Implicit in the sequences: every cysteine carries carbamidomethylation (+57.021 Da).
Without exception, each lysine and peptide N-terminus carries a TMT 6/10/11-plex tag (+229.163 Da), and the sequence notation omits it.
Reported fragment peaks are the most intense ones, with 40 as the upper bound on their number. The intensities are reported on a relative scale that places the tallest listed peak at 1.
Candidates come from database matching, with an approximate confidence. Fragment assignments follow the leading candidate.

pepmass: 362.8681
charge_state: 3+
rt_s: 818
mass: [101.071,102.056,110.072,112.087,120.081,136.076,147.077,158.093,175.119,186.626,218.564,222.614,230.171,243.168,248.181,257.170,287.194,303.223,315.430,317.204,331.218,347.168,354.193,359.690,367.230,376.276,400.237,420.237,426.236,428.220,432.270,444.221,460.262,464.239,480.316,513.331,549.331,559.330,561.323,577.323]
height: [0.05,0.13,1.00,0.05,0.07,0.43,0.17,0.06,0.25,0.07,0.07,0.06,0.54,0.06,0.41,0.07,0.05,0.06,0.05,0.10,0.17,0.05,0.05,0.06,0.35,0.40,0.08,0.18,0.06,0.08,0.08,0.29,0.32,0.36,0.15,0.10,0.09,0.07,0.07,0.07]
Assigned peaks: 175.119 = y1 | 347.168 = y3 | 444.221 = y4 | 222.614 = y4++ | 367.230 = b1 | 480.316 = b2 | 158.093 = y1-NH3 | 110.072 = immonium H | 112.087 = immonium R-NH3 | 136.076 = immonium Y | 230.171 = tag ion
Assignment: HIYPGDR
Posterior probability: 98%
Also possible: none
Bonds covered: 5 of 6
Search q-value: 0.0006
Species: Rattus norvegicus
Observed mass: 1085.582 Da
Order not shown by the fragments: G5-D6

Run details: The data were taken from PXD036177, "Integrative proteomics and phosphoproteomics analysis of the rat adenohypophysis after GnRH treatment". The sample under study is from Rattus norvegicus. Experimental condition: material: adenohypophysis; multiplexed conditions: negative control and GnRH (gonadorelin) treated. The peptides result from digestion with trypsin. Fragmentation: HCD; instrument: Q Exactive HF.